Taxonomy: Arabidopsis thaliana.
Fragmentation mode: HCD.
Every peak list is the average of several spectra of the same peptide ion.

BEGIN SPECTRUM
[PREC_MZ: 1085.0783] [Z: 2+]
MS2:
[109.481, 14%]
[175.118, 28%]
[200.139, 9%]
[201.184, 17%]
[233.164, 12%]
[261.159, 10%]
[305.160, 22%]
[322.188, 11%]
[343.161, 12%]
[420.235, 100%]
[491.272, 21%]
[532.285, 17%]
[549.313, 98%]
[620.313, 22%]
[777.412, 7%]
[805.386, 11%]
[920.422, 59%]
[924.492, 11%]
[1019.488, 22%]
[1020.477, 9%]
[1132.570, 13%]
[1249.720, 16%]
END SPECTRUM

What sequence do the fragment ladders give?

The precursor m/z of 1085.0783 at charge 2+ translates to a neutral mass of 2168.142 Da.

The y ladder begins at 19.018 (water plus a proton) and is read from the C-terminus:
y1 175.118: +156.100 = R
y2 322.188: +147.070 = F
y4 549.313: +227.125 = possibly A + R, or L/I + N, or Q + V (order not shown)
y6 777.412: +228.099 = possibly D + L/I, or E + V, or M + P, or N + N (order not shown)
y7 924.492: +147.080 = F
y 1249.720: +325.228 = unidentified residues
Subtract the last y ion from the whole peptide (MH+): 919.43 = unidentified residues

b series, N-terminal residue first, counted from a proton (1.007):
b1 420.235: +419.228 = D with the terminal +304.21
b2 491.272: +71.037 = A
b3 620.313: +129.041 = E
b5 805.386: +185.073 = possibly A + N, or G + Q (order not shown)
b6 920.422: +115.036 = D
b7 1019.488: +99.066 = V
b8 1132.570: +113.082 = L/I

b 1132.570 plus y 924.492 differs from the neutral mass plus two protons by 113.09 = L/I

Partial sequence: (+304.21)-DAE<185.073>DVLLF<228.099><227.125>FR. Leu and Ile weigh the same, so both are written L.

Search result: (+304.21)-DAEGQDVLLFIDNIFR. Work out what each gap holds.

The gap of 185.073 is GQ, calculated 185.080.
The gap of 228.099 is ID, calculated 228.111.
The gap of 227.125 is NI, calculated 227.127.
Total: 2168.142 Da calculated, 2168.142 Da from the precursor.

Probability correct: 0.99
Assigned peaks:
y(1): 175.118
LF-CO internal: 233.164
LF internal: 261.159
y(2)-NH3: 305.160
y(2): 322.188
QDV internal: 343.161
b(1): 420.235
b(2): 491.272
y(4)-NH3: 532.285
y(4): 549.313
b(3): 620.313
y(6): 777.412
b(5): 805.386
b(6): 920.422
y(7): 924.492
b(7): 1019.488
b(7) 13C: 1020.477
b(8): 1132.570
y(10): 1249.720